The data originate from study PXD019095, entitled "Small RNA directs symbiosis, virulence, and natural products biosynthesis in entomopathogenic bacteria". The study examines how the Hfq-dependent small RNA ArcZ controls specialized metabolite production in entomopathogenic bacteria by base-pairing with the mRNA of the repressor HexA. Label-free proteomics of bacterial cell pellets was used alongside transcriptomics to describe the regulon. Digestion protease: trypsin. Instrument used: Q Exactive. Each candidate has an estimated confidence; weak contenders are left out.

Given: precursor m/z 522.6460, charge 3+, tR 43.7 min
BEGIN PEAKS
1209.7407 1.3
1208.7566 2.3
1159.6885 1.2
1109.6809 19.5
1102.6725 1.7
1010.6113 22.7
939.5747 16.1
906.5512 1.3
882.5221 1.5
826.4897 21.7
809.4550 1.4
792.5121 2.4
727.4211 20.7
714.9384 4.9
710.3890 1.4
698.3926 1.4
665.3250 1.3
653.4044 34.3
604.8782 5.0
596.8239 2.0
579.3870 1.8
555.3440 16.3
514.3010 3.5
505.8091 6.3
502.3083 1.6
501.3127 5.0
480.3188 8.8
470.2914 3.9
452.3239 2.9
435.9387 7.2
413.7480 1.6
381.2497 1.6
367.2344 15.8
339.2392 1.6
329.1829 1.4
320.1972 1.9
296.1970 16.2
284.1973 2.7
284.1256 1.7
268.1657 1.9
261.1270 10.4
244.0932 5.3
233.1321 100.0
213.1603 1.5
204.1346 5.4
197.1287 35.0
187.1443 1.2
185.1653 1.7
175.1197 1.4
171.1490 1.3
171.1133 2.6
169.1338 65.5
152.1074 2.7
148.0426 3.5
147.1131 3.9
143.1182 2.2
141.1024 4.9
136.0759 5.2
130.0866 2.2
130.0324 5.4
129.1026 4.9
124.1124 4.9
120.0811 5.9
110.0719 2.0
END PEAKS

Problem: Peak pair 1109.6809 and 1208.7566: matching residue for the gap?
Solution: A gap of 99.0757 fits valine (V), residue mass 99.0684.

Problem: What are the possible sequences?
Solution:
#1 M(ox)IPVVALVGRPNVGK (0.99)

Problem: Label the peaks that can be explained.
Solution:
| m/z | ion |
|---|---|
| 129.1026 | y1-H2O |
| 130.0866 | y1-NH3 |
| 143.1182 | int VA-CO |
| 147.1131 | y1 |
| 152.1074 | y3++ |
| 171.1133 | int VA |
| 185.1653 | int LV-CO |
| 197.1287 | b2-CH4SO |
| 204.1346 | y2 |
| 213.1603 | int LV |
| 233.1321 | a2 |
| 261.1270 | b2 |
| 284.1973 | int VAL |
| 296.1970 | int PVV |
| 367.2344 | int PVVA |
| 413.7480 | y8++ |
| 435.9387 | y13+++ |
| 470.2914 | y9++ |
| 480.3188 | int PVVAL |
| 501.3127 | parent-CH4SO+++ |
| 505.8091 | y10++ |
| 514.3010 | y5 |
| 555.3440 | y11++ |
| 579.3870 | int PVVALV |
| 604.8782 | y12++ |
| 653.4044 | y13++ |
| 727.4211 | y7 |
| 826.4897 | y8 |
| 939.5747 | y9 |
| 1010.6113 | y10 |
| 1109.6809 | y11 |
| 1208.7566 | y12 |
| 1209.7407 | y12 iso1 |